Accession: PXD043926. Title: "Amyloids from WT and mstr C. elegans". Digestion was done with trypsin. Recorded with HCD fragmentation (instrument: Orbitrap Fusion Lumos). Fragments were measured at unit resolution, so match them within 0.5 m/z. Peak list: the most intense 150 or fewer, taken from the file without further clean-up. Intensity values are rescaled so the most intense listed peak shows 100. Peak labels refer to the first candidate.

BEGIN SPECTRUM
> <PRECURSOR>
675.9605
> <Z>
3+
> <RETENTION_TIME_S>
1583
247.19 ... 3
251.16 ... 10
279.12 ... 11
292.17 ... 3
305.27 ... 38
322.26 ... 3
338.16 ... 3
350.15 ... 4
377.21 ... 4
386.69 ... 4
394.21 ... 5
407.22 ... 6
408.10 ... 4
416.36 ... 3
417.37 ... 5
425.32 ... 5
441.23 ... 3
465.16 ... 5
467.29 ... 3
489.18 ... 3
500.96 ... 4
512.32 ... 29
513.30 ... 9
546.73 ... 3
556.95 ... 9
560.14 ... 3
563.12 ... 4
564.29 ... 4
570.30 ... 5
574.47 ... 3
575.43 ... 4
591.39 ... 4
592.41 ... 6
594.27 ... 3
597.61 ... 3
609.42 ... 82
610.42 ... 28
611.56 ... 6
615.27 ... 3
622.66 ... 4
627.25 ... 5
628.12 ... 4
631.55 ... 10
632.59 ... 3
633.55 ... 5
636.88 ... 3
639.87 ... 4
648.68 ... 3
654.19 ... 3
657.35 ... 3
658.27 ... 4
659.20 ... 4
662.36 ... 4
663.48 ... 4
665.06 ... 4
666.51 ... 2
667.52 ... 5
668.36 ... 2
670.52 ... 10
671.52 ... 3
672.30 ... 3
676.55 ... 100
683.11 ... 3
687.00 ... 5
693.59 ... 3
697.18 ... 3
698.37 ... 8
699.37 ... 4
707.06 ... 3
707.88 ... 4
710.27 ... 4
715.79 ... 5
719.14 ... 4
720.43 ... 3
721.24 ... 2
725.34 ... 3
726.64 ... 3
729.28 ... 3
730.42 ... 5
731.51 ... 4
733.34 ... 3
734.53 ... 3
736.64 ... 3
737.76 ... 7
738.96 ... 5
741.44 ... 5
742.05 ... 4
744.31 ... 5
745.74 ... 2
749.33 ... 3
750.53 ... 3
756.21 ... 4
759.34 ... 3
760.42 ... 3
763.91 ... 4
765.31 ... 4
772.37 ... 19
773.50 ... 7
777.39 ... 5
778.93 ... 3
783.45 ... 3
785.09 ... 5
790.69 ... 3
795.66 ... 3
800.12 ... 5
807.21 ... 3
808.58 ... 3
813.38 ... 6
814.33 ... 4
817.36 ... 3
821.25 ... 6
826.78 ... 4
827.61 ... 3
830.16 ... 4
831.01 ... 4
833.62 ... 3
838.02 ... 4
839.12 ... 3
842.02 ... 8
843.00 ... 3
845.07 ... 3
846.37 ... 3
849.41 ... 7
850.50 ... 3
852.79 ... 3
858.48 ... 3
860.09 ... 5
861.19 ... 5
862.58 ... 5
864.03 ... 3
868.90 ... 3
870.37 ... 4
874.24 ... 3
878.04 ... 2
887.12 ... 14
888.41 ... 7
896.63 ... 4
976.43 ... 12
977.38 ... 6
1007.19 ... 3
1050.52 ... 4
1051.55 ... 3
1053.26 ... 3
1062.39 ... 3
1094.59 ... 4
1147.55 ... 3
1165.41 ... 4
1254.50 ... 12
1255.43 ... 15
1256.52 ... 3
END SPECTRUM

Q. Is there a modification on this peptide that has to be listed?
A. Negative.

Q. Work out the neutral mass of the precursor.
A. The value is 2024.860 Da, the product of (m/z − 1.00728) and 3.

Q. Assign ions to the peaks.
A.
* 338.16 = y(2)
* 425.32 = y(3)
* 609.42 = y(5)
* 305.27 = y(5)²⁺
* 772.37 = y(6)
* 1050.52 = y(8)
* 292.17 = b(2)
* 698.37 = b(5)
* 976.43 = b(7)
* 1254.50 = b(9)
* 512.32 = y(4) or b(4)
* 610.42 = y(5) iso1
* 699.37 = b(5) iso1
* 773.50 = y(6) iso1
* 977.38 = b(7) iso1
* 1051.55 = y(8) iso1

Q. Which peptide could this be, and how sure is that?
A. YKGYWYDYDYPSSYR
ID confidence: 99%